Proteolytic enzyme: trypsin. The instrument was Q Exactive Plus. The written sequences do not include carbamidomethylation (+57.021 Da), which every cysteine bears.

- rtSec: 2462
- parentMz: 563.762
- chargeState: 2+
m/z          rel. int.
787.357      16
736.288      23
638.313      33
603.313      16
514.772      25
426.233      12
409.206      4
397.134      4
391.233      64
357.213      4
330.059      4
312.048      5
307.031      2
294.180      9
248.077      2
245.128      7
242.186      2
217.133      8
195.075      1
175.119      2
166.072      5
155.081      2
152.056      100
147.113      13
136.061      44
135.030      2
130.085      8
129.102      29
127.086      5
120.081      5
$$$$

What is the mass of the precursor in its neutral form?
That works out to 1125.509 Da: (m/z − 1.00728) × 2.

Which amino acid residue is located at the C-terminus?
K (lysine).

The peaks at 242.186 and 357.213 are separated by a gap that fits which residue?
Observed 115.027, residue mass 115.027, matched to aspartate (D).

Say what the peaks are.
120.08	immonium F
129.10	y1-H2O
130.09	y1-NH3
147.11	y1
217.13	internal-PF-CO
242.19	b2
245.13	internal-PF
294.18	y2
357.21	b3
391.23	y3
426.23	b4-H3PO4
514.77	prec-H3PO4(2+)
603.31	y5
638.31	b6-H3PO4
736.29	b6
787.36	y7-H3PO4

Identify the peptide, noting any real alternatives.
KLDS[+79.9663]PDPFK (prob. 99%)

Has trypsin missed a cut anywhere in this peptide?
Total missed: 1 (after K1).

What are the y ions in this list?
y1, y2, y3 and y5.

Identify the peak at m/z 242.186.
The peak at m/z 242.186 comes from b2, that is, the first 2 residues (KL), charge 1+.

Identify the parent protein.
Epidermal growth factor receptor substrate 15 (EPS15, P42566), residues 793 to 801.